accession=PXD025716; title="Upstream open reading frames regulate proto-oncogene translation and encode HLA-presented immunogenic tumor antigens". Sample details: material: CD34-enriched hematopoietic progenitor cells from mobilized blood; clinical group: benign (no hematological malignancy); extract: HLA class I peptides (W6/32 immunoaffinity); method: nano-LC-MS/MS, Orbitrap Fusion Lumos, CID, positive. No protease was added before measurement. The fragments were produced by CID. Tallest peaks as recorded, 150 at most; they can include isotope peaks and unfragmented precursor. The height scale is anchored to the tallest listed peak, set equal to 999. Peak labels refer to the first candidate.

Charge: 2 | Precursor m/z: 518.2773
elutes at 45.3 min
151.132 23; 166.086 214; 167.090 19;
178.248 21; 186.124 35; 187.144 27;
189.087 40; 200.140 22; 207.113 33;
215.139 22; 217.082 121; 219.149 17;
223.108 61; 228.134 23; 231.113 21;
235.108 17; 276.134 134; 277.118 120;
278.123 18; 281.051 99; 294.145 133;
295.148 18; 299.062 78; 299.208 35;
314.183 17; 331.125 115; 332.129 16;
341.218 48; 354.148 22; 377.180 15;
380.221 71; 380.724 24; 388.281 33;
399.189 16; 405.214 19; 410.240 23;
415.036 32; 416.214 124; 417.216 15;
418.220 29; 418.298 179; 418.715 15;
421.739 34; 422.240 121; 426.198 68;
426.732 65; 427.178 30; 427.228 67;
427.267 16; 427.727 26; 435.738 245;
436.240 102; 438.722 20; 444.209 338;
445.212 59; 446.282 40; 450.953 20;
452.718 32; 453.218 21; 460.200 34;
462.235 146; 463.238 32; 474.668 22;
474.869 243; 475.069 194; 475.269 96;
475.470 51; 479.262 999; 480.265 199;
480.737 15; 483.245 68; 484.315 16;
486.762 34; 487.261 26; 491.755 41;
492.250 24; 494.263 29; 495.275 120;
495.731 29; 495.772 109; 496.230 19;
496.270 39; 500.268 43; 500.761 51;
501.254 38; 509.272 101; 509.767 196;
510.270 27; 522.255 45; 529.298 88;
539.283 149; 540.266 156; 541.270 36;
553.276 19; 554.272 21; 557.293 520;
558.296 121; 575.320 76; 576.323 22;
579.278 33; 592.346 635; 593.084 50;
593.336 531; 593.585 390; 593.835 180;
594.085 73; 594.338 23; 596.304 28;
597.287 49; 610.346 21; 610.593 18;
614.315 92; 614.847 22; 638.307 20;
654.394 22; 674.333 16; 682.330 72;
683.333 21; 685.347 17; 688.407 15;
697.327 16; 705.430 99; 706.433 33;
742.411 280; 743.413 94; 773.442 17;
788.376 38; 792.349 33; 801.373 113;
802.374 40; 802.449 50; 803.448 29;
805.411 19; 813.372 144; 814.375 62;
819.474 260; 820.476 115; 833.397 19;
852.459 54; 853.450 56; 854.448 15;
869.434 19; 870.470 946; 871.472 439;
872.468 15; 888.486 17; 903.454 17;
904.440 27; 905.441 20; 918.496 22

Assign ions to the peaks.
y4	479.262
b8	870.470
y5	592.346
b5	557.293
b8 isotope	871.472
b4	444.209
b7	742.411
y7	819.474
b8 2+	435.738
y1	166.086
y4 isotope	480.265
precursor-NH3 2+	509.767
b5-NH3	540.266
b5-H2O	539.283
y4-NH3	462.235
y2-H2O	276.134
y2	294.145
a4	416.214
b5 isotope	558.296
b2	217.082
y3	422.240
y2-NH3	277.118
y7 isotope	820.476
b3	331.125
b8 2+ isotope	436.240
precursor-H2O 2+	509.272
y6	705.430
b7 isotope	743.413
b6	614.315
a5	529.298
y5-NH3	575.320
b4-H2O	426.198
b8-NH3 2+	427.228
b8-H2O 2+	426.732
b4 isotope	445.212
b8-NH3	853.450
b8-H2O	852.459
y7-NH3	802.449
b6-NH3	597.287
internal NLL	341.218
a2	189.087
b5-NH3 isotope	541.270
internal GK	186.124
internal LGK	299.208
y6 isotope	706.433
y4-NH3 isotope	463.238
b4-NH3	427.178
y7-NH3 isotope	803.448
b6-H2O	596.304
precursor-NH3 2+ isotope	510.270
b8-NH3 2+ isotope	427.727
y7 2+	410.240
internal NL	228.134
internal NL-CO	200.140
y5-NH3 isotope	576.323
y1 isotope	167.090
y3-NH3	405.214
y2 isotope	295.148
y2-NH3 isotope	278.123
internal GKQ	314.183
internal LGKQ	427.267
b3 isotope	332.129
a4 isotope	417.216
b8 2nd isotope	872.468
b8-NH3 isotope	854.448
y6-NH3	688.407

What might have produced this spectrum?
{"SENLLGKQF": "99%"}

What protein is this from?
Proliferation marker protein Ki-67 (MKI67, P46013), residues 780 to 788.